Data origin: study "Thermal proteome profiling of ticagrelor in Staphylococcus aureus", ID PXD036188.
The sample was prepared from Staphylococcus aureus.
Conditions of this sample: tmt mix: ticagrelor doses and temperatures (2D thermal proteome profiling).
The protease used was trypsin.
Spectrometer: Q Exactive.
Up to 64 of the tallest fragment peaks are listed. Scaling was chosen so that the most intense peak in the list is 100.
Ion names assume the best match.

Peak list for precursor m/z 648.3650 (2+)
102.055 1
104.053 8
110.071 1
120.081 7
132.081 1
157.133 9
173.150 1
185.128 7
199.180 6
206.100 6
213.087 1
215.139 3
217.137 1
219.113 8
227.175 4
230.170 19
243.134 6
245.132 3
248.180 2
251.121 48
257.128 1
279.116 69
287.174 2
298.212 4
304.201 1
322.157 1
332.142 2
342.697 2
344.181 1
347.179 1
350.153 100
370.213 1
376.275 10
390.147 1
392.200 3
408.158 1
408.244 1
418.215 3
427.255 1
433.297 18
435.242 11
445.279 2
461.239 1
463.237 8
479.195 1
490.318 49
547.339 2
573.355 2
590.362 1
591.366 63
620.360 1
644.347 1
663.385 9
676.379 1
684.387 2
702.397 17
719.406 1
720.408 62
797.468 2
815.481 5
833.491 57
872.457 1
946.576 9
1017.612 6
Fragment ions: 376.275 = y1, 433.297 = y2, 490.318 = y3, 591.366 = y4, 720.408 = y5, 833.491 = y6, 946.576 = y7, 1017.612 = y8, 279.116 = b2, 350.153 = b3, 463.237 = b4, 573.355 = y4-H2O, 702.397 = y5-H2O, 815.481 = y6-H2O, 408.244 = y6-H2O++, 332.142 = b3-H2O, 251.121 = a2, 322.157 = a3, 435.242 = a4, 157.133 = internal-AI-CO, 185.128 = internal-AI, 199.180 = internal-II-CO, 215.139 = internal-IE-CO, 219.113 = internal-FA, 227.175 = internal-II, 243.134 = internal-IE, 298.212 = internal-AII, 344.181 = internal-IET, 427.255 = internal-AIIE, 445.279 = internal-FAII, 102.055 = immonium E, 104.053 = immonium M, 120.081 = immonium F, 230.170 = cleaved tag
Likeliest peptide: MFAIIETGGK(+229.16) [very high]
Chemical formula: C56[13C]4H99N12[15N]O16S
Precursor error: -0.3 ppm
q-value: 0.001
Organism: Staphylococcus aureus
Measured neutral mass: 1294.715 Da